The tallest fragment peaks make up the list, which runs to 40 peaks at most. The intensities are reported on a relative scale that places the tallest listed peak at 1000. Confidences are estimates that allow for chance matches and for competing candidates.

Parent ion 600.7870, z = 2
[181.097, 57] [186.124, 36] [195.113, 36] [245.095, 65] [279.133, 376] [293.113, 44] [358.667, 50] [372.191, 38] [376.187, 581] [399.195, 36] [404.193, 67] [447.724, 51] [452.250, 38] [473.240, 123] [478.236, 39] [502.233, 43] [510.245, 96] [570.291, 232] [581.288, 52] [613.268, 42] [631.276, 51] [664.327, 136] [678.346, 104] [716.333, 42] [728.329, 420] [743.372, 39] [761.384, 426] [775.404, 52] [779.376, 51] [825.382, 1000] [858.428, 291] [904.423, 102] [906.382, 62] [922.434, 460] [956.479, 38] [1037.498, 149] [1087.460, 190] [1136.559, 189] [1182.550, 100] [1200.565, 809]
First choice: M[Oxidation]PEKEPPPPY
Estimated confidence: confident, 99%
Formula: C55H81N11O17S
Mass error: +5.1 ppm
Explained intensity: 78%
Cleavages seen: 7 of 9
Precursor neutral mass: 1199.559 Da
Residues whose order the peaks leave open: M1-P2, E3-K4
Annotated peaks: 181.097 = b2-CH4SO; 195.113 = int PP; 245.095 = b2; 279.133 = y2; 376.187 = y3; 404.193 = b7-H2O^2; 452.250 = int KEPP; 473.240 = y4; 502.233 = b4; 510.245 = b9^2; 570.291 = y5; 613.268 = b5-H2O; 631.276 = b5; 664.327 = b6-CH4SO; 678.346 = int PEKEPP; 728.329 = b6; 761.384 = b7-CH4SO; 825.382 = b7; 904.423 = b8-H2O; 922.434 = b8; 956.479 = y8; 1200.565 = precursor

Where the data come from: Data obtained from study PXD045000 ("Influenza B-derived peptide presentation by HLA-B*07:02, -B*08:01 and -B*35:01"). This sample is of Homo sapiens origin. Peptides analyzed as is, no protease digest. Spectra were acquired on Q Exactive.